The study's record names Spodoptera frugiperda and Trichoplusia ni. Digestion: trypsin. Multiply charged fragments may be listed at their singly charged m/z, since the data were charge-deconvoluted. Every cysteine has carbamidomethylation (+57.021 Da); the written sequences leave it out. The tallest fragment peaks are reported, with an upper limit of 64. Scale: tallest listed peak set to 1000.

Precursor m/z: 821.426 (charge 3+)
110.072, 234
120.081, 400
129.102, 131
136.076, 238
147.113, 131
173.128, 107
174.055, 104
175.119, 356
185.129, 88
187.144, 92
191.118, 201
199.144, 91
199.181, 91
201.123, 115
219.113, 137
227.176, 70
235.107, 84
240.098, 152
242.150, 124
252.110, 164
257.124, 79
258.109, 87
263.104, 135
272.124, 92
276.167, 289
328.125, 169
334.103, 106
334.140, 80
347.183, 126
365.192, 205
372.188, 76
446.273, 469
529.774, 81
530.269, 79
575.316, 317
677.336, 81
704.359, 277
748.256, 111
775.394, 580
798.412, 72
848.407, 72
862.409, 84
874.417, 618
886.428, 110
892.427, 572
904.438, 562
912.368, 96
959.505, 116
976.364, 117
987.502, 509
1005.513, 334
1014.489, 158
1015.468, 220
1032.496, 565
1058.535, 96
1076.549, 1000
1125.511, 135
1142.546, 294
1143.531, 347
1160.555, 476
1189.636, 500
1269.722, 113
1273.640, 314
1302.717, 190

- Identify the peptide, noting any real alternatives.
  HNLPSQGGTLALLQQEAEEGITR (confidence 0.99)

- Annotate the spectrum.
  immonium H	110.072
y1	175.119
int LA	185.129
int LL-CO	199.181
int LL	227.176
int QE-H2O	240.098
int LQ	242.150
b2	252.110
int QQ	257.124
int QE	258.109
y2	276.167
b3-H2O	347.183
b3	365.192
y4	446.273
b11-H2O 2+	529.774
b11-NH3 2+	530.269
y5	575.316
b6	677.336
y6	704.359
y7	775.394
b9-H2O	874.417
y8-H2O	886.428
b9	892.427
y8	904.438
b10-H2O	987.502
b10	1005.513
y9-H2O	1014.489
y9-NH3	1015.468
y9	1032.496
b11-H2O	1058.535
b11	1076.549
y10-H2O	1142.546
y10-NH3	1143.531
y10	1160.555
b12	1189.636
y11	1273.640
b13	1302.717

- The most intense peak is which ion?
  It is b11 at m/z 1076.549: the first 11 residues (HNLPSQGGTLA), charge 1+.

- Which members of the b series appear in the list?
  b2, b3, b6, b9, b10, b11, b12 and b13.